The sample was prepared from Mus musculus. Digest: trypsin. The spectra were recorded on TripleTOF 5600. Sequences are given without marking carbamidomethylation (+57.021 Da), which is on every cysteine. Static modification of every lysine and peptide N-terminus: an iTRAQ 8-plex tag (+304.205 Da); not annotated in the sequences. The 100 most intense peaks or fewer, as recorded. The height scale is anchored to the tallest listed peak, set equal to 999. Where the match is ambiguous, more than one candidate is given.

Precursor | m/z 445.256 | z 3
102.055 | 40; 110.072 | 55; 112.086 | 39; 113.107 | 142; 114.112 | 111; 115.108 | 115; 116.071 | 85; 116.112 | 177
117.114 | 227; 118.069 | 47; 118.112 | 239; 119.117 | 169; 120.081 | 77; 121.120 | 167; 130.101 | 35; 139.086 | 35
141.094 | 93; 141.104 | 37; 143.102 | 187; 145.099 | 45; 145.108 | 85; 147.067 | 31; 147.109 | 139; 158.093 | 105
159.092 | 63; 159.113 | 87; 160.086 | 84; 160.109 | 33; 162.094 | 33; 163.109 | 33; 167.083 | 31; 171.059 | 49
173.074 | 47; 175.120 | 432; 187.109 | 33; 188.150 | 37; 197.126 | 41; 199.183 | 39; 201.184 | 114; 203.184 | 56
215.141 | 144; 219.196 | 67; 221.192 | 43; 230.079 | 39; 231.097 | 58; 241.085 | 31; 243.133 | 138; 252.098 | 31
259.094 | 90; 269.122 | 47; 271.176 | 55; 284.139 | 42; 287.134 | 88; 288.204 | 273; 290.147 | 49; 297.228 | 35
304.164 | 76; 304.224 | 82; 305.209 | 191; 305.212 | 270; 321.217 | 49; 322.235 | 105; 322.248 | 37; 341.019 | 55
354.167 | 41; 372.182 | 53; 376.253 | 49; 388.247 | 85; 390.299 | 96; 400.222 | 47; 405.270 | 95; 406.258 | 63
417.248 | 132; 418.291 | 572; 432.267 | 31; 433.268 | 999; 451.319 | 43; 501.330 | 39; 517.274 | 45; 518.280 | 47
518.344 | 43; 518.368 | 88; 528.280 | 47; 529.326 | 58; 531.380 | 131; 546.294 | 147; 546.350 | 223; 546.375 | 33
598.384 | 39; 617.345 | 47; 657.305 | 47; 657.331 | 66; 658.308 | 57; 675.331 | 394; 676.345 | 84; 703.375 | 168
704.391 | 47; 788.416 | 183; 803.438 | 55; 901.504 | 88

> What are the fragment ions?
y1 175.12; y2 304.16; y3 417.25; y4 546.29; y5 675.33; y6 788.42; y7 901.50; b1 433.27; b2 546.35; y1-NH3 158.09; y2-NH3 287.13; y3-NH3 400.22; y4-H2O 528.28; y5-H2O 657.33; y5-NH3 658.31; b2-NH3 529.33; a1 405.27; a2 518.37; imm E 102.06; imm R-NH3 112.09; intact tag 305.21; reporter 113.11; reporter 114.11; reporter 115.11; reporter 116.11; reporter 117.11; reporter 118.11; reporter 119.12; reporter 121.12

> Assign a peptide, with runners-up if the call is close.
QLLEELER, probability 99%

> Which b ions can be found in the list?
b1 and b2.

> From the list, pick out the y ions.
y1, y2, y3, y4, y5, y6 and y7.